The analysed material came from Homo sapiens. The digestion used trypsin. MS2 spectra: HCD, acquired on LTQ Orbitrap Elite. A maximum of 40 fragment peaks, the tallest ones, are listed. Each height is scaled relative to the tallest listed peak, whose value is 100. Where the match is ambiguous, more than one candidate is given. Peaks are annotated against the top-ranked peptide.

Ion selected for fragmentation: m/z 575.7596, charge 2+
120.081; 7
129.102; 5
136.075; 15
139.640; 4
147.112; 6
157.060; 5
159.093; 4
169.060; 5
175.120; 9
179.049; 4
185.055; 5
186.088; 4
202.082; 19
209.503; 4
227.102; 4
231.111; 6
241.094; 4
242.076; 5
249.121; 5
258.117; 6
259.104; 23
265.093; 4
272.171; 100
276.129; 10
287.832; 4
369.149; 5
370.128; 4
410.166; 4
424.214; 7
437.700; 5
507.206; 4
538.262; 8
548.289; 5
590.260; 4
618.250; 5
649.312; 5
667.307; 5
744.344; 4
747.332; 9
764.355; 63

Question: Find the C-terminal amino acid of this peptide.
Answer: K, lysine.

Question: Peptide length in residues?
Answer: 10 amino acid residues.

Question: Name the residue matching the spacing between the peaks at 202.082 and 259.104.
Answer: A residue mass of 57.021, that of glycine (G), matches the observed gap of 57.022.

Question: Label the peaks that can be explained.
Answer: 764.355 (y6); 259.104 (b3); 202.082 (b2); 136.075 (Y immonium); 747.332 (y6-NH3); 538.262 (y4); 424.214 (y3); 231.111 (a3); 147.112 (y1); 129.102 (y1-H2O); 369.149 (b4-H2O); 437.700 (y7-H2O^2); 242.076 (b3-NH3); 667.307 (y5); 618.250 (int PENNY); 185.055 (b2-NH3); 227.102 (int PE); 186.088 (int GQ); 241.094 (b3-H2O)

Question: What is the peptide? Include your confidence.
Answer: SNGQPENNYK
Probability: 0.99
Alternative assignments: none